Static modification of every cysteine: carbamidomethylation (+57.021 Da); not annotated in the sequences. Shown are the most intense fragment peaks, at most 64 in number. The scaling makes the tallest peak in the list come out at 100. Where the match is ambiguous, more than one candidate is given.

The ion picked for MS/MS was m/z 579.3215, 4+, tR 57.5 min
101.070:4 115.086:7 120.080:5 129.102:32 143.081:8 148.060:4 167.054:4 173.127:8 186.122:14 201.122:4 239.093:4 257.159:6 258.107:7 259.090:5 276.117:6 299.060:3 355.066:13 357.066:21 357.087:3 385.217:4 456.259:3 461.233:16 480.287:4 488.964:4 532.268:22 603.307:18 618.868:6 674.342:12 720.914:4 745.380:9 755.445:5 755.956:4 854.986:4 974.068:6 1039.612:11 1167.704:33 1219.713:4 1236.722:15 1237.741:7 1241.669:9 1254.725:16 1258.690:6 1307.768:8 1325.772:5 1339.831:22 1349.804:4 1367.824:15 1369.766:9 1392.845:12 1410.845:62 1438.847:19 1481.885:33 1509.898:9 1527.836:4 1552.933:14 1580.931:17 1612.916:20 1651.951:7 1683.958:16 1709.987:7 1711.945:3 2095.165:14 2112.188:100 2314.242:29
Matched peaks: 101.070 Q immonium, 120.080 F immonium, 148.060 y1, 257.159 int. AGK, 258.107 y2-H2O, 259.090 y2-NH3, 276.117 y2, 385.217 int. AGKQ, 461.233 y4, 532.268 y5, 603.307 y6, 674.342 y7, 745.380 y8, 1241.669 b10, 1369.766 b11, 1683.958 a15, 1711.945 b15, 2095.165 y19-NH3, 2112.188 y19, 2314.242 precursor
Ranked matches:
- SDPRLRQFLQKSLAAAAGKQE	confident, 99%
Mods: none | Chemical formula: C100H168N32O31 | Precursor error: +0.7 ppm | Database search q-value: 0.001 | Protein match: Somatostatin (SST, P61278) | Order not shown by the fragments: S1-D2, P3-Q10, S12-L13, G18-K19

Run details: Species in the dataset: Homo sapiens and Mus musculus. There was no protease digestion in this experiment. Mass spectrometer used: Q Exactive.